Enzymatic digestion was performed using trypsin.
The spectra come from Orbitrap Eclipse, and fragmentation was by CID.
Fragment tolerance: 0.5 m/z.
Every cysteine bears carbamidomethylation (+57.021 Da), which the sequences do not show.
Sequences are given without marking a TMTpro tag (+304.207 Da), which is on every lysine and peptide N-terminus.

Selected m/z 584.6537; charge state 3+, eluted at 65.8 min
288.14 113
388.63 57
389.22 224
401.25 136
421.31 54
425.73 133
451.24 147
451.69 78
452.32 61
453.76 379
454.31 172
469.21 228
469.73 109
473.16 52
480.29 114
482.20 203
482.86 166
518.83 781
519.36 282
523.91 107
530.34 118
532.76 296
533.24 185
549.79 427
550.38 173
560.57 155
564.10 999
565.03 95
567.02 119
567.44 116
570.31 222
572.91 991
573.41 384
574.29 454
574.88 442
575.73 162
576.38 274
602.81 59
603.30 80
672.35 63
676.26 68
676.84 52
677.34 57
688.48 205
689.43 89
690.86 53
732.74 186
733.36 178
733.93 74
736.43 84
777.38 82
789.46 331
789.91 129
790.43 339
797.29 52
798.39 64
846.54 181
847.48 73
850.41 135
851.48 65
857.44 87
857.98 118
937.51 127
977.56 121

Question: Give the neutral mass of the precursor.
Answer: A neutral mass of 1750.939 Da follows from (m/z − 1.00728) × 3.

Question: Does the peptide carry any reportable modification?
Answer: No, none to report.

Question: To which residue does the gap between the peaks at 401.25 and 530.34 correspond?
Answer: The gap is 129.09, which matches glutamate (E), residue mass 129.04.

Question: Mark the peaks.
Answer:
ion	m/z
y2+	288.14
y3+	401.25
y4+	530.34
y6+	688.48
y8++	451.69
y9++	480.29
y11++	573.41
b5+	736.43
b7+	850.41
b7++	425.73
b8++	482.20
b9++	532.76
b12++	676.26
b13++	732.74
y5-NH3+	570.31
b8-H2O++	473.16
b9-H2O++	523.91
b10-H2O++	574.29
b11-H2O++	602.81
a2+	421.31
y7+ or b14++	789.46
y6+ M+1	689.43
b7+ M+1	851.48

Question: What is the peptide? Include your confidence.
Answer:
- SGGTEGGLTTGELLR, probability 99%

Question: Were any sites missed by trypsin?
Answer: It has none.

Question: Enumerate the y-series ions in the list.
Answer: y2, y3, y4, y6, y8, y9 and y11.

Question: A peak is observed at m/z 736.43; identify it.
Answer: What appears at m/z 736.43 is b5+, namely the first 5 residues (SGGTE), charge 1+.

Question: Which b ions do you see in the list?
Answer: b5, b7, b8, b9, b12 and b13.